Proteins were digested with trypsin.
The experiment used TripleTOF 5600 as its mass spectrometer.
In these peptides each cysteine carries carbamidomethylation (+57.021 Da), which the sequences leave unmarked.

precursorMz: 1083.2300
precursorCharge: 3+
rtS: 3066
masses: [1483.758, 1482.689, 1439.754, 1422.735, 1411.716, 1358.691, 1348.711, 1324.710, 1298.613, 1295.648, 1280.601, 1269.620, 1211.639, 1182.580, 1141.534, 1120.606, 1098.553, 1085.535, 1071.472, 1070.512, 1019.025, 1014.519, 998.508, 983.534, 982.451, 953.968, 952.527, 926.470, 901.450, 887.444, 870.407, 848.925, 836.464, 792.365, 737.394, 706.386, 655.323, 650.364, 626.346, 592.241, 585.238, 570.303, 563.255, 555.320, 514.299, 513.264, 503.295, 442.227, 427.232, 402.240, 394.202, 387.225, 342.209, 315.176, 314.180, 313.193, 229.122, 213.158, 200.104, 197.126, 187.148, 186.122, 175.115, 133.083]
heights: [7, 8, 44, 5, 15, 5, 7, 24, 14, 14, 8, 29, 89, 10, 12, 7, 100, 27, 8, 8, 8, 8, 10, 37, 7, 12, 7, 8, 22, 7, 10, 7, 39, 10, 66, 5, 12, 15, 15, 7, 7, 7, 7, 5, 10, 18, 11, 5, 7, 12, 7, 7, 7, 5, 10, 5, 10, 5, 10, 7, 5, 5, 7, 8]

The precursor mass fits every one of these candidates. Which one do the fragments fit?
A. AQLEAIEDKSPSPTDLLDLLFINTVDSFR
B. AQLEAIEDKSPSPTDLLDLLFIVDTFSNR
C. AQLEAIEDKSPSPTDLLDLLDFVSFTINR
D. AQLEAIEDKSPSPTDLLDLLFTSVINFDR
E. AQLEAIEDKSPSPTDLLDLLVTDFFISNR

C fits best. Ion matches (b and y): 15 for A, 15 for B, 21 for C, 15 for D and 15 for E.

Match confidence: 99%
Fragment assignments:
b2 200.104
b3 313.193
y3 402.240
b4 442.227
y4 503.295
b5 513.264
b6 626.346
y5 650.364
int PTDLLD 655.323
y6 737.394
y7 836.464
b8 870.407
b18-NH3^2 953.968
y8 983.534
b9 998.508
b19^2 1019.025
b10 1085.535
y9 1098.553
b11 1182.580
y10 1211.639
b12 1269.620
y11 1324.710
y12-NH3 1422.735
y12 1439.754